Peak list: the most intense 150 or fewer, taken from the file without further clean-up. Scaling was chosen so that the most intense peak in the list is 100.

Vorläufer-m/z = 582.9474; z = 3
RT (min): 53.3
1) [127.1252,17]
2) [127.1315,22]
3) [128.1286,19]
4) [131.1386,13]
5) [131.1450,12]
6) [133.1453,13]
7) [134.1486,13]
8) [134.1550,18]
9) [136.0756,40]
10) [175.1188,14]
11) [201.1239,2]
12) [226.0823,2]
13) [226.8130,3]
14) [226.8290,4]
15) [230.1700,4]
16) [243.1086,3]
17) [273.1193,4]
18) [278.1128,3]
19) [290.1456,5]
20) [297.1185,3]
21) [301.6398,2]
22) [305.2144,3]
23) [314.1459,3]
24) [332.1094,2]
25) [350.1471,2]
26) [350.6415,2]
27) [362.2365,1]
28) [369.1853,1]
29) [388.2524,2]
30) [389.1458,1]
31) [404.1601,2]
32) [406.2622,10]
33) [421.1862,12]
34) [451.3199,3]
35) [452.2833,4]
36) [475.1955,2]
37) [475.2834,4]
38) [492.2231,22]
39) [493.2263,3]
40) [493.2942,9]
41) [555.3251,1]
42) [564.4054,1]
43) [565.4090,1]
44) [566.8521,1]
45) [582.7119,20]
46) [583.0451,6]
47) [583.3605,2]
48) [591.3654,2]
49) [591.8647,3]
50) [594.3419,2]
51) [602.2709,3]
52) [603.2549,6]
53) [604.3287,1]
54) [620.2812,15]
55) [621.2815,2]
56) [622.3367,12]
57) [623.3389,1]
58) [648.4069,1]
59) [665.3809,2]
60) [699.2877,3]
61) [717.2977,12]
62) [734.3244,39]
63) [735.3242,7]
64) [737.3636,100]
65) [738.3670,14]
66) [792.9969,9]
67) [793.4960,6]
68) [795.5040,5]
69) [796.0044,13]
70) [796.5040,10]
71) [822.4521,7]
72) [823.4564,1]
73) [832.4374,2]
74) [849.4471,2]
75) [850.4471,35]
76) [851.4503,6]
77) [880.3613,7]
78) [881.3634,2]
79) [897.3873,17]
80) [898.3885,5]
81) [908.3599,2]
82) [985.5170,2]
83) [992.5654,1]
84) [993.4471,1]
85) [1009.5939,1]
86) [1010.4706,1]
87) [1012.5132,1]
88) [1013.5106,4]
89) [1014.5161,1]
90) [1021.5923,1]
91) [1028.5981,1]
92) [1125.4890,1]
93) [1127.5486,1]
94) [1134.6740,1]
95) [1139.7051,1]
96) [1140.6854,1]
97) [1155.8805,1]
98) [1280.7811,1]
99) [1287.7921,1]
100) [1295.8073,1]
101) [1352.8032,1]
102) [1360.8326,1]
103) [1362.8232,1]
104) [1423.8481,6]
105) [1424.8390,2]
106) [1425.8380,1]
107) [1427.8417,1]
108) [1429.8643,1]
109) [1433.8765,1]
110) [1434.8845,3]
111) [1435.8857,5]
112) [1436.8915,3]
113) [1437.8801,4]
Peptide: (+304.21)-TSEDLYNQAMDR (0.99)
PTMs: a TMTpro tag on the N-terminus
Formula: C66[13C]7H116N18[15N]2O27S
Theoretical neutral mass: 1745.8215 Da
Mass error: -0.6 ppm
Explained intensity: 78%
Backbone bonds with an ion: 11 of 11
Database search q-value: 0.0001
Neutral mass: 1745.820 Da
Order not shown by the fragments: none
Fragment matches: b4 at 737.3636; immonium Y at 136.0756; y6 at 734.3244; b5 at 850.4471; y4 at 492.2231; reporter at 127.1315; reporter at 128.1286; reporter at 134.1550; reporter at 127.1252; y7 at 897.3873; y5 at 620.2812; b4 M+1 at 738.3670; y1 at 175.1188; reporter at 134.1486; reporter at 133.1453; reporter at 131.1386; y3 at 421.1862; y6-NH3 at 717.2977; b3 at 622.3367; reporter at 131.1450; b1 at 406.2622; b2 at 493.2942; y6 M+1 at 735.3242; a5 at 822.4521; y7-NH3 at 880.3613; y5-NH3 at 603.2549; b5 M+1 at 851.4503; y7 M+1 at 898.3885; y2 at 290.1456; b6 at 1013.5106; b2-H2O at 475.2834; y2-NH3 at 273.1193; internal NQ at 243.1086; internal YN at 278.1128; internal NQA at 314.1459; y5-H2O at 602.2709; whole tag at 305.2144; y4 M+1 at 493.2263; b5-H2O at 832.4374; y3-NH3 at 404.1601; y5 M+1 at 621.2815; y4-NH3 at 475.1955; a3 at 594.3419; a6 at 985.5170; y7-NH3 M+1 at 881.3634; y5-H2O^2 at 301.6398; internal SED at 332.1094; b7 at 1127.5486; b3 M+1 at 623.3389; b3-H2O at 604.3287; y8 at 1010.4706; a5 M+1 at 823.4564; b6 M+1 at 1014.5161; y9 at 1125.4890; y8-NH3 at 993.4471

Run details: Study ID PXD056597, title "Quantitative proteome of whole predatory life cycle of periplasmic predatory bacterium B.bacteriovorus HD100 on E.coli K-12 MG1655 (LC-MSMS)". The origin of the sample is Bdellovibrio bacteriovorus HD100. The sample: strain: HD100 and K-12 MG1655; material: cell pellet; genotype: wild type; medium: Ca/HEPES buffer. Protein digestion was performed with trypsin. Mass spectrometer used: Orbitrap Fusion Lumos.